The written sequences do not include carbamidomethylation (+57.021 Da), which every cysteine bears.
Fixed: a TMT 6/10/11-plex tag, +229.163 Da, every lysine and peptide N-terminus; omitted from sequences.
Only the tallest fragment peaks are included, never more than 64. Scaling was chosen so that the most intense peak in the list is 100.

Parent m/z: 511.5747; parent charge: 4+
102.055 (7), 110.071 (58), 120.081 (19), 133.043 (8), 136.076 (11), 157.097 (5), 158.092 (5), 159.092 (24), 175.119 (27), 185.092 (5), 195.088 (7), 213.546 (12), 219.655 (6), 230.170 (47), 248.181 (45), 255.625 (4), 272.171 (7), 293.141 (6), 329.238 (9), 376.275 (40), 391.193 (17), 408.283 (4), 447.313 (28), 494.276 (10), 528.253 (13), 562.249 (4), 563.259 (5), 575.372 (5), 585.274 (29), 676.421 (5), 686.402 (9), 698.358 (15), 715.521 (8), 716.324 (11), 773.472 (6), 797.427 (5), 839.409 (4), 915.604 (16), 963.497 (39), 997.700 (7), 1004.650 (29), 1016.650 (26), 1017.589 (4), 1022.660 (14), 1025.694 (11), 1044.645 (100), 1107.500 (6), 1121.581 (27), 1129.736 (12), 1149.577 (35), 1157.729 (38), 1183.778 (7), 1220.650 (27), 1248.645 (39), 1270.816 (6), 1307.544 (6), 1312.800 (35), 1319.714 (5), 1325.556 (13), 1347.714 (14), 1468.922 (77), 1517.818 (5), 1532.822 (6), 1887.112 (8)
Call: VKTQEIIPTQAK [confident, 99%]
Modified residues: only the fixed ones | Formula: C84[13C]12H166N19[15N]3O25 | Theoretical neutral mass: 2042.2708 Da | Error: -0.5 ppm | Explained intensity: 37% | Backbone bonds with an ion: 9 of 11 | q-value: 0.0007 | Source protein: Conserved oligomeric Golgi complex subunit 1 (COG1, Q8WTW3) | Species: Homo sapiens | Stretches of unproven order: K2-Q4
Marked peaks: 102.055: imm. E | 230.170: cleaved tag | 329.238: b1 | 376.275: y1 | 447.313: y2 | 575.372: y3 | 676.421: y4 | 773.472: y5 | 915.604: b4 | 1016.650: a5 | 1044.645: b5 | 1129.736: a6 | 1157.729: b6 | 1270.816: b7 | 1468.922: b9

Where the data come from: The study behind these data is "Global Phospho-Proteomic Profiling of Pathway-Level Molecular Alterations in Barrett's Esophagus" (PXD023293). The biological material was derived from Homo sapiens. The sample: material: esophageal biopsy; multiplexed: Barrett's esophagus, paired adjacent normal and non-Barrett's control biopsies. Digest: trypsin. Acquisition instrument: Q Exactive HF-X. Processing: isotope clusters collapsed and converted to charge 1; other peaks left as measured.